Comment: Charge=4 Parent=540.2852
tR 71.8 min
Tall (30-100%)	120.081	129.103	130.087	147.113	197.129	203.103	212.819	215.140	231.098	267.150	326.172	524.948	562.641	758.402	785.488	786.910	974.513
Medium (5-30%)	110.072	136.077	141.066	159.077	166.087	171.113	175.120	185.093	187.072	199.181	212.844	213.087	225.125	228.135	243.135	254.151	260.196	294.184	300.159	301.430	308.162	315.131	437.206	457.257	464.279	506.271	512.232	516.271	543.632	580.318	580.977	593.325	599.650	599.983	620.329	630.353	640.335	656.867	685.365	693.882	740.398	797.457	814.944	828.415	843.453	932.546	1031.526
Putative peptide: ELTELGEQVKPH(cam)FEGIFK
Certainty: 0.65
Also possible: ELTELGEQVK(cam)PHFEGIFK, probability 0.05; other, probability 0.30
The site of the modification is ambiguous.
Ions assigned (first sequence): 110.072 [H immonium], 120.081 [F immonium], 129.103 [y1-18], 130.087 [y1-17], 147.113 [y1], 159.077 [int. GE-28], 171.113 [int. LG], 187.072 [int. GE], 203.103 [int. TE-28], 213.087 [int. TE-18], 215.140 [a2], 225.125 [b2-18], 228.135 [int. QV], 231.098 [int. TE], 243.135 [b2], 294.184 [y2], 315.131 [int. GEQ], 326.172 [b3-18], 464.279 [y4], 516.271 [y8^2+], 524.948 [y13^3+], 562.641 [y14^3+], 580.318 [y9^2+], 593.325 [y5], 685.365 [y11-17^2+], 693.882 [y11^2+], 740.398 [y6], 758.402 [y12^2+], 786.910 [y13^2+], 843.453 [y14^2+], 1031.526 [y8]

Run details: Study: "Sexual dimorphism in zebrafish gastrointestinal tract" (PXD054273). Sample organism: Danio rerio. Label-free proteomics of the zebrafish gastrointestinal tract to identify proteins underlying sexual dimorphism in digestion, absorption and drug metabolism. Conditions of this sample: material: gastrointestinal tract. The peptides come from proteins digested with trypsin. Spectra from Q Exactive HF, fragmentation method HCD.